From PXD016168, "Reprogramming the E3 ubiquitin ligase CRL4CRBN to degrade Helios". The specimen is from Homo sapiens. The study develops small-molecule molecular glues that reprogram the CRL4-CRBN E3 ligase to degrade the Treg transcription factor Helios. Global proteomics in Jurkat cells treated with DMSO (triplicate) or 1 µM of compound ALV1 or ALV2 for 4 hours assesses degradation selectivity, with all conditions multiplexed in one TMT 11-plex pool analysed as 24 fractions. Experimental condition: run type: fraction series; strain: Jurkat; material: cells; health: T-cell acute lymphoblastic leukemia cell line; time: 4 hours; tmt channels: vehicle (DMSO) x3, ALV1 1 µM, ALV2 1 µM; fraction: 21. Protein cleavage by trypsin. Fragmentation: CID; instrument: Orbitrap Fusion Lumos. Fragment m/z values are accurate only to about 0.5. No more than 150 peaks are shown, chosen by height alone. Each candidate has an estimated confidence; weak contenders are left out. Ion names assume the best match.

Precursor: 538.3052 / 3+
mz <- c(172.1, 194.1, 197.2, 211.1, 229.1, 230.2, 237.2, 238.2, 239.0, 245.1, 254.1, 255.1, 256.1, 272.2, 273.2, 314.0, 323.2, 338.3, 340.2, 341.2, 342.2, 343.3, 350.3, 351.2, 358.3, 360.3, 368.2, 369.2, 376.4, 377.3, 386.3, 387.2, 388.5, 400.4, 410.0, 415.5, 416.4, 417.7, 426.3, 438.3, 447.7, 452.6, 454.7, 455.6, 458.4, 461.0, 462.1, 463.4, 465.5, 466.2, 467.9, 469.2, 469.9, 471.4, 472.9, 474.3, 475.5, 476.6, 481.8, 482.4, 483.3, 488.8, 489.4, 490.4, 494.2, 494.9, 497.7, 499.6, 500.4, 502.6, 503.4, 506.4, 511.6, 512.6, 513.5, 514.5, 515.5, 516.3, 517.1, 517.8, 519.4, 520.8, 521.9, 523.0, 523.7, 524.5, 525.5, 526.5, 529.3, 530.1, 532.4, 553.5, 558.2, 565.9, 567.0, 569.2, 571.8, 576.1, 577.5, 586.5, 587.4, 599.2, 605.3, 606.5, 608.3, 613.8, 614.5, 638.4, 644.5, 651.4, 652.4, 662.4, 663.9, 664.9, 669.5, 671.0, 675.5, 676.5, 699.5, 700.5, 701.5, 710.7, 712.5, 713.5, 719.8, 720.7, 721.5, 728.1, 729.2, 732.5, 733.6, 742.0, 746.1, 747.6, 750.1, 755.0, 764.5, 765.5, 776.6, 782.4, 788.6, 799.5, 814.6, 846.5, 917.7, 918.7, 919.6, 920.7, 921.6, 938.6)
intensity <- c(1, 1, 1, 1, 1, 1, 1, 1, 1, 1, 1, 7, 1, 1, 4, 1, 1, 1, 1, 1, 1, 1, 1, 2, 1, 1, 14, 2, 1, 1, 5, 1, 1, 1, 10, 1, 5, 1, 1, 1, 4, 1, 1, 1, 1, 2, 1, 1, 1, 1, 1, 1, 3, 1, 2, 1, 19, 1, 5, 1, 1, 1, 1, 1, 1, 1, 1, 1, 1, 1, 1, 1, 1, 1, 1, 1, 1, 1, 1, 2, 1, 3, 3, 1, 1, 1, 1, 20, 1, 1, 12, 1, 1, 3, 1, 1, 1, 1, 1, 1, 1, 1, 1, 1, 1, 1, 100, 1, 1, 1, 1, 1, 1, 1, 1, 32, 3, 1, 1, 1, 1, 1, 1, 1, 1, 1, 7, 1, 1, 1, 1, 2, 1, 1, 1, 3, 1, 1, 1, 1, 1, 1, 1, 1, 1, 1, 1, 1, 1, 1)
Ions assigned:
m/z 675.5: y4
m/z 416.4: y5^2+ +R
m/z 472.9: y6^2+ +L
m/z 565.9: y7^2+ +W
m/z 614.5: y8^2+ +P
m/z 410.0: y8^3+
m/z 671.0: y9^2+ +L
m/z 447.7: y9^3+
m/z 721.5: y10^2+ +T
m/z 273.2: b3 +NGT
m/z 386.3: b4 +L
m/z 469.9: b8^2+
m/z 475.5: y10-H2O^3+
m/z 255.1: b3-H2O
m/z 368.2: b4-H2O
m/z 532.4: p-H2O^3+
m/z 369.2: b4-H2O 13C
m/z 387.2: b4 13C
m/z 676.5: y4 13C
Candidate peptides: {"NGTLPWLRPDSK(tmt)": "99%"}
Monoisotopic mass: 1611.8936 Da
Precursor mass error: +0.1 ppm
Matched intensity: 72%
Bond coverage: 7 of 11
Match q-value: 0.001
Order not fixed by the main ion series: N1-G2, P9-K12